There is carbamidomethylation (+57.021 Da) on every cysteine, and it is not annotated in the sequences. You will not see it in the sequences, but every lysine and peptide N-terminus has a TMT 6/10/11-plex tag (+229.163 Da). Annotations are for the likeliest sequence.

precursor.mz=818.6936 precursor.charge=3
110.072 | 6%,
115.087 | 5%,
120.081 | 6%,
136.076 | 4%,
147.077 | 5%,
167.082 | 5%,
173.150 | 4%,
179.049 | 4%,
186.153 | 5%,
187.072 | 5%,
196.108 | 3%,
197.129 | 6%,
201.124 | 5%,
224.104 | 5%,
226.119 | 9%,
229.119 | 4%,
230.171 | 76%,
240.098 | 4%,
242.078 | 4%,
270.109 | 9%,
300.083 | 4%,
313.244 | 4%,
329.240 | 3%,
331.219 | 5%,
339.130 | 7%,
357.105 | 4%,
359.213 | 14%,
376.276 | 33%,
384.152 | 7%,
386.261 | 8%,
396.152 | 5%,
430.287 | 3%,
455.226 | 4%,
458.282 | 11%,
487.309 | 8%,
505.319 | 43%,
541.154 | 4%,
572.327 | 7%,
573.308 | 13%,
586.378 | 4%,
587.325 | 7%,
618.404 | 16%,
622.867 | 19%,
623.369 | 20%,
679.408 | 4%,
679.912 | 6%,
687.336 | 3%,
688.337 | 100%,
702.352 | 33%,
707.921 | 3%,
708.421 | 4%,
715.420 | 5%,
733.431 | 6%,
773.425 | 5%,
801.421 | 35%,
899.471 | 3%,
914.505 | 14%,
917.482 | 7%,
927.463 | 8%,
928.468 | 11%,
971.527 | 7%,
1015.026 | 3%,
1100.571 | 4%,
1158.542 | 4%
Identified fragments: {"376.276": "y1 +K", "505.319": "y2 +E", "618.404": "y3 +I", "733.431": "y4 +D", "359.213": "b1 +E", "458.282": "b2 +V", "573.308": "b3 +D", "688.337": "b4 +D", "801.421": "b5 +I", "914.505": "b6 +L", "971.527": "b7 +G", "1100.571": "b8 +E", "487.309": "y2-H2O", "715.420": "y4-H2O", "917.482": "y6-H3PO4", "331.219": "a1", "430.287": "a2", "773.425": "a5", "187.072": "GE internal", "201.124": "DI-CO internal", "229.119": "DI internal", "230.171": "whole tag"}
Top hit: EVDDILGEGS(ph)DDS(ph)DIEK, probability 99%
Formula: C90[13C]8H160N20[15N]2O46P2; Error: +2.0 ppm; Intensity explained: 61%; Cleavages seen: 12 of 16; Species: Mus musculus

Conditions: The sample was obtained from Mus musculus. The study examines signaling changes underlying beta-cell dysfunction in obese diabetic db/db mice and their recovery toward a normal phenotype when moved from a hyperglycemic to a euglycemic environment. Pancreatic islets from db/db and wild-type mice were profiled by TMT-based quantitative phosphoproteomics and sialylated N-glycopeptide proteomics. The sample: strain: C57BL/6J; material: pancreatic islets.